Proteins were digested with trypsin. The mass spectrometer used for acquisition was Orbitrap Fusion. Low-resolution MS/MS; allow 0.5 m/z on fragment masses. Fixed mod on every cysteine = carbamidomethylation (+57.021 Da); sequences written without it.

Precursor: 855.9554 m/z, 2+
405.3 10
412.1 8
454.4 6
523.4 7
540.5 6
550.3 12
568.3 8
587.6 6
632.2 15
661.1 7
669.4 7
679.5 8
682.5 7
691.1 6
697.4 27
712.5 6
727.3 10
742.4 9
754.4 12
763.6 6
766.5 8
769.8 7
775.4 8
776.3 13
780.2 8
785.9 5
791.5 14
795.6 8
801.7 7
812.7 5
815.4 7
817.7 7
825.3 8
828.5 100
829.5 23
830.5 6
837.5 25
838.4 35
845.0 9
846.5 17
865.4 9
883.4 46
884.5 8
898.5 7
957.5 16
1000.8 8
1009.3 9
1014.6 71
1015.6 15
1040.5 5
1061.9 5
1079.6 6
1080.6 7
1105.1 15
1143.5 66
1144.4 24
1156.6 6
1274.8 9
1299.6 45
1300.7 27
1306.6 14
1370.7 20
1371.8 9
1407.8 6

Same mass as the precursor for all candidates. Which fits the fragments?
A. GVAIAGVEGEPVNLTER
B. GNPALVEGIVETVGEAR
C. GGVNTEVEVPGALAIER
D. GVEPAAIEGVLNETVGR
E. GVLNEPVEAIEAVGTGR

(A)
Tally of matched b and y ions: 17 for A, 3 for B, 2 for C, 1 for D and 1 for E.

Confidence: 0.99
Peak labels:
- y7, 828.5
- y9, 1014.6
- y10, 1143.5
- b10, 883.4
- y12, 1299.6
- b8, 697.4
- y12 isotope, 1300.7
- y10 isotope, 1144.4
- y7 isotope, 829.5
- y13, 1370.7
- y8, 957.5
- y9 isotope, 1015.6
- y5, 632.2
- b14, 1306.6
- b9, 754.4
- b7-H2O, 550.3
- y3, 405.3
- y13 isotope, 1371.8
- b10-H2O, 865.4
- y14++, 742.4
- b10 isotope, 884.5
- b5, 412.1
- b7, 568.3
- a8, 669.4
- b12, 1079.6
- b15, 1407.8